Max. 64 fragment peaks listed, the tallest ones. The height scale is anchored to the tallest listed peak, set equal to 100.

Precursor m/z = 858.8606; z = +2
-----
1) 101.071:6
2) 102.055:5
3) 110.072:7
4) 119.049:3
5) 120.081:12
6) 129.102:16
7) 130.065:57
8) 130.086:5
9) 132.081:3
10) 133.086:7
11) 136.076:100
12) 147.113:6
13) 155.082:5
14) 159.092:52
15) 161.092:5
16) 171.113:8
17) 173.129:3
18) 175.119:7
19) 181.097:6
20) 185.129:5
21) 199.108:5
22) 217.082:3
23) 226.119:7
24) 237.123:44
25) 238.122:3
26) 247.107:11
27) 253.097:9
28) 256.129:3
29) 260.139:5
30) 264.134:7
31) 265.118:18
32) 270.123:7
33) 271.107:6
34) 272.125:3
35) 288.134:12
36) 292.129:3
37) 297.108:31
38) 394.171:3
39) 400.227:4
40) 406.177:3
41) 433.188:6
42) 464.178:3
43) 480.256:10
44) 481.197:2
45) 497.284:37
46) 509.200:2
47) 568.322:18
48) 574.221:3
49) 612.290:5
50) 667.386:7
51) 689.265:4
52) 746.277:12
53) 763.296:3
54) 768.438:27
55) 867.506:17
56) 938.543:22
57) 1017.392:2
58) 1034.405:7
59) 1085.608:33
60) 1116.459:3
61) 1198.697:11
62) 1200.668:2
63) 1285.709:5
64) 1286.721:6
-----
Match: QYANDNGVDGVWTYD (0.50)
Measured neutral mass: 1715.707 Da
Peak annotations: 136.076 -> imm(Y), 159.092 -> imm(W), 297.108 -> y2, 746.277 -> b7-NH3, 264.134 -> a2, 1034.405 -> b10, 101.071 -> a1, 689.265 -> b6-NH3, 292.129 -> b2, 464.178 -> int. YAND, 1116.459 -> b11-NH3, 272.125 -> int. GVD, 574.221 -> b5-H2O, 763.296 -> b7, 1017.392 -> b10-NH3

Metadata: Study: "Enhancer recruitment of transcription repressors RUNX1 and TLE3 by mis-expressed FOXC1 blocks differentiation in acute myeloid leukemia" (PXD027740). Taxonomy: Homo sapiens. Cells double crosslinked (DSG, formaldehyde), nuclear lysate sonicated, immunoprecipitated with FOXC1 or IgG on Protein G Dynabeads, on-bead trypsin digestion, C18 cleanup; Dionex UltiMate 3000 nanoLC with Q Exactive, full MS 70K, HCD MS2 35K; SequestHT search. Experimental condition: strain: Fujioka; material: cultured cells, crosslinked nuclear lysate; clinical group: acute myeloid leukemia; treatment: FOXC1 antibody pull-down; extract: RIME immunoprecipitate. Enzymatic digestion was performed using trypsin. Spectra were recorded on Q Exactive using HCD fragmentation.